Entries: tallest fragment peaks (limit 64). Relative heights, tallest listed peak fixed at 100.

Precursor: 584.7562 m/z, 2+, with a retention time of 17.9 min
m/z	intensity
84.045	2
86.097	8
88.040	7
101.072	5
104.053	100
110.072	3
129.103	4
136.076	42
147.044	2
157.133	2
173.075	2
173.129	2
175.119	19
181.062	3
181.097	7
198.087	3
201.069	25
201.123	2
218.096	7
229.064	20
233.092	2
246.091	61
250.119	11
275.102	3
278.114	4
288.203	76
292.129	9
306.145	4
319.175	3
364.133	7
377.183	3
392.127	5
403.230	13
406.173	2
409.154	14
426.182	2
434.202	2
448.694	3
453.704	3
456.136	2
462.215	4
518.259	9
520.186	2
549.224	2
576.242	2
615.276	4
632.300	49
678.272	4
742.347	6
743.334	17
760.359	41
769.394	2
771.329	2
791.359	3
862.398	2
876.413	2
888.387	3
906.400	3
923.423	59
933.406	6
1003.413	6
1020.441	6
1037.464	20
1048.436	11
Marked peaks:
| m/z | ion |
|---|---|
| 175.119 | y1 |
| 288.203 | y2 |
| 403.230 | y3 |
| 518.259 | y4 |
| 632.300 | y5 |
| 760.359 | y6 |
| 923.423 | y7 |
| 462.215 | y7^2 |
| 1037.464 | y8 |
| 246.091 | b2 |
| 409.154 | b3 |
| 615.276 | y5-NH3 |
| 742.347 | y6-H2O |
| 743.334 | y6-NH3 |
| 906.400 | y7-NH3 |
| 453.704 | y7-NH3^2 |
| 1020.441 | y8-NH3 |
| 229.064 | b2-NH3 |
| 392.127 | b3-NH3 |
| 520.186 | b4-NH3 |
| 218.096 | a2 |
| 576.242 | prec-NH3^2 |
| 250.119 | int(NY-CO) |
| 278.114 | int(NY) |
| 292.129 | int(YQ) |
| 406.173 | int(NYQ) |
| 84.045 | immonium Q-NH3 |
| 86.097 | immonium L/I |
| 88.040 | immonium D |
| 101.072 | immonium Q |
| 104.053 | immonium M |
| 136.076 | immonium Y |
Proposed sequence: MNYQNDDIR, 99%
Modified residues: none | Molecular formula: C47H73N15O18S | Calculated mass: 1167.4979 Da | Precursor mass error: -0.0 ppm | Matched intensity: 83% | Organism: Photorhabdus laumondii | Residues the ladder does not order: none

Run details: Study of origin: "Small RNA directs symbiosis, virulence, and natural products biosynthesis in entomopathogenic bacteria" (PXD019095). The sample was obtained from Photorhabdus laumondii. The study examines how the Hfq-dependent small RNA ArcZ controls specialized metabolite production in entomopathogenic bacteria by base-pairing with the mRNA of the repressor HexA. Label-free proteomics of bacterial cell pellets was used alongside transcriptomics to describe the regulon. Enzymatic digestion was performed using trypsin. The peptides were measured on Q Exactive.